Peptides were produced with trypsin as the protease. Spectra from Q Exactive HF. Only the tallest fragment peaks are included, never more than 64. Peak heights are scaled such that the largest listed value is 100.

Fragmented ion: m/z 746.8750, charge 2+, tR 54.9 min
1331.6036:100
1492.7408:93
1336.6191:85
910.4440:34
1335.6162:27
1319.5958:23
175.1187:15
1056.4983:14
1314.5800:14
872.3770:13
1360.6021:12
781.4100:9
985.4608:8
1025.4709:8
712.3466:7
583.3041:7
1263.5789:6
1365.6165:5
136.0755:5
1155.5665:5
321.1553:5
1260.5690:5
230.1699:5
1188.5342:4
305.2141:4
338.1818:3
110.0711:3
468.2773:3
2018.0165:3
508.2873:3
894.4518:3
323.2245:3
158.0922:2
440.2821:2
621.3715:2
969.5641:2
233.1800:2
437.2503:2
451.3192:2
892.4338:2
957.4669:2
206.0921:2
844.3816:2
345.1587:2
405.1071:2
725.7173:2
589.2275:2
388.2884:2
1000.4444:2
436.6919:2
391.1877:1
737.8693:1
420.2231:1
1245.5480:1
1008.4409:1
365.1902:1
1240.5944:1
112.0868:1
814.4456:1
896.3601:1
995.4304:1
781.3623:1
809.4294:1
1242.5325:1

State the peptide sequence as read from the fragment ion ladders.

The 2+ precursor ion, m/z 746.8750, has neutral mass 1491.735 Da.

y ladder as read from the C-terminus, with water plus a proton (19.018) as the base:
y1 175.1187: +156.1009 = R
y2 338.1818: +163.0631 = Y
y3 437.2503: +99.0685 = V
y4 508.2873: +71.0370 = A
y5 621.3715: +113.0842 = L/I
y7 910.4440: +289.0725 = a gap that could be C(+57.02) + E
y8 1025.4709: +115.0269 = D
Beyond the last y ion, up to the whole peptide (MH+): 467.27 = Y with the terminal +304.21

b series (read from the N-terminus; start 1.007, a proton):
b1 468.2773: +467.2700 = Y with the terminal +304.21
b2 583.3041: +115.0268 = D
b3 712.3466: +129.0425 = E
b4 872.3770: +160.0304 = C(+57.02)
b5 985.4608: +113.0838 = L/I
b6 1056.4983: +71.0375 = A
b7 1155.5665: +99.0682 = V
Last b -> MH+ - H2O (whole peptide): 319.17 = a gap that could be R + Y

Calculated mass 1491.735 Da; matched peptide [TMTpro]-YDEC[Carbamidomethyl]LAVYR. The mass differences alone cannot distinguish L from I.

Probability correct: 0.99
What each peak is: immonium R-NH3 = 112.0868, immonium Y = 136.0755, y1-NH3 = 158.0922, y1 = 175.1187, tag ion = 305.2141, y2-NH3 = 321.1553, y2 = 338.1818, internal-C[Carbamidomethyl]LA = 345.1587, internal-DEC[Carbamidomethyl] = 405.1071, y3-NH3 = 420.2231, y3 = 437.2503, a1 = 440.2821, b1 = 468.2773, y4 = 508.2873, b2 = 583.3041, y5 = 621.3715, b3 = 712.3466, precursor-H2O²⁺ = 737.8693, a4 = 844.3816, b4 = 872.3770, y7-H2O = 892.4338, y7 = 910.4440, a5 = 957.4669, b5 = 985.4608, y8-NH3 = 1008.4409, y8 = 1025.4709, b6 = 1056.4983, b7 = 1155.5665, precursor = 1492.7408